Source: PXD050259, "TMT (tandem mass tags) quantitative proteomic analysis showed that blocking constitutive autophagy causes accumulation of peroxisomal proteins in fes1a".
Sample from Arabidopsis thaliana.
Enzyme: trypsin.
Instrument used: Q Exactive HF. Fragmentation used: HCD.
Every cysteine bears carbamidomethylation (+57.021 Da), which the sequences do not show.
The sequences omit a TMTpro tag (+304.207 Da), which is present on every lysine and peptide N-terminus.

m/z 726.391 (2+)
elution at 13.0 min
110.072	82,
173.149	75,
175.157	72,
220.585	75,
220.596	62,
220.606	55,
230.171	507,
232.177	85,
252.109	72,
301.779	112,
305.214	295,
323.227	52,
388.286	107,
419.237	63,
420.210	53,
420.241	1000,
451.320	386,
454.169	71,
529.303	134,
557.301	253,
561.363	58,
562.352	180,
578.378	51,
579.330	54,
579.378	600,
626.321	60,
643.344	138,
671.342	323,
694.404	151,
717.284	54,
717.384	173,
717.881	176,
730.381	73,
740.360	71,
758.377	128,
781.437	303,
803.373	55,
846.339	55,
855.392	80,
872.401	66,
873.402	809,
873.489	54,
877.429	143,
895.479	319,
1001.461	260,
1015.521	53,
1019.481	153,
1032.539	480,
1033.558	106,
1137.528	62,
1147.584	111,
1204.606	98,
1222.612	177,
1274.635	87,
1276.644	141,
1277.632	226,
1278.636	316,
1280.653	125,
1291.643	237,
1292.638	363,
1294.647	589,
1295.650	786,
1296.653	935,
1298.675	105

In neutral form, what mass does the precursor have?
1450.767 Da, the result of (m/z minus 1.00728) times 2.

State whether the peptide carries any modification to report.
No, nothing to report.

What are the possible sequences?
DHNSDQK
How sure: 0.99

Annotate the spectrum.
420.241 b(1)+; 873.402 b(5)+; 579.378 y(2)+; 1032.539 y(6)+; 451.320 y(1)+; 671.342 b(3)+; 895.479 y(5)+; 781.437 y(4)+; 305.214 whole tag; 1001.461 b(6)+; 557.301 b(2)+; 562.352 y(2)-NH3+; 717.881 precursor-NH3++; 717.384 precursor-H2O++; 694.404 y(3)+; 643.344 a(3)+; 529.303 a(2)+; 758.377 b(4)+; 110.072 H immonium; 855.392 b(5)-H2O+; 730.381 a(4)+; 252.109 internal HN; 740.360 b(4)-H2O+; 454.169 internal HNSD; 1015.521 y(6)-NH3+

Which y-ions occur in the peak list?
y1, y2, y3, y4, y5 and y6.

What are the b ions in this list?
b1, b2, b3, b4, b5 and b6.

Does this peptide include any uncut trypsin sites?
Zero.

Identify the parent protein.
Mitochondrial outer membrane protein porin 1 (VDAC1, Q9SRH5), residues 22 to 28; it is shared, with other genes numbering 1.